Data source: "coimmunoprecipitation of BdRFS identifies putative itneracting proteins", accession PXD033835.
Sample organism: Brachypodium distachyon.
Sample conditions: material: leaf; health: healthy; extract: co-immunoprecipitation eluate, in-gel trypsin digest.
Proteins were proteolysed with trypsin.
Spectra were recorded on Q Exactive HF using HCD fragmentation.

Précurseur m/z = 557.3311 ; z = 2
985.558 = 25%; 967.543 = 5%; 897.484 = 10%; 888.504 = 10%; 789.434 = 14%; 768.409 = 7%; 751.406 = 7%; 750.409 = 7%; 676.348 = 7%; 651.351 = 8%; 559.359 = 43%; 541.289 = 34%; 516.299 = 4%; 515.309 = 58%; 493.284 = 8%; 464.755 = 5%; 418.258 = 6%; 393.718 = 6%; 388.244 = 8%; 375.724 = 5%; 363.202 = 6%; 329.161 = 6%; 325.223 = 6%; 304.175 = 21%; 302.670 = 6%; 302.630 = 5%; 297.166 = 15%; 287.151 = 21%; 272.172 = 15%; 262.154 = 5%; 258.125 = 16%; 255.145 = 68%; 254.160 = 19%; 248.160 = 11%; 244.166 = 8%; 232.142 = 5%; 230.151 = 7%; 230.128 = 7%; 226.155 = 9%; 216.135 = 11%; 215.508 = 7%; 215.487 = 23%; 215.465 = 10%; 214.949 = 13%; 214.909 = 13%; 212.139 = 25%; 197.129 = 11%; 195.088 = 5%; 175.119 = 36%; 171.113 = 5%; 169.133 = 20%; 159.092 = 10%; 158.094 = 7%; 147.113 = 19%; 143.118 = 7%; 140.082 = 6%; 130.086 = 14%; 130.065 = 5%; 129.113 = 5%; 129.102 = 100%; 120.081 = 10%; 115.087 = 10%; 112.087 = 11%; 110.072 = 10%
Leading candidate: KPVIEGELTK
Probability: 0.99
Modifications: none
Formula: C50H88N12O16
Precursor error: +3.2 ppm
Matched intensity: 27%
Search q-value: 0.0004
Taxon: Brachypodium distachyon
Precursor neutral mass: 1112.648 Da
Peaks accounted for: [(129.102, "y(1)-H2O"), (130.086, "y(1)-NH3"), (147.113, "y(1)"), (226.155, "b(2)"), (230.151, "y(2)-H2O"), (248.160, "y(2)"), (304.175, "b(6)-NH3^2"), (325.223, "b(3)"), (493.284, "y(9)^2"), (676.348, "y(6)"), (789.434, "y(7)"), (888.504, "y(8)"), (967.543, "b(9)"), (985.558, "y(9)")]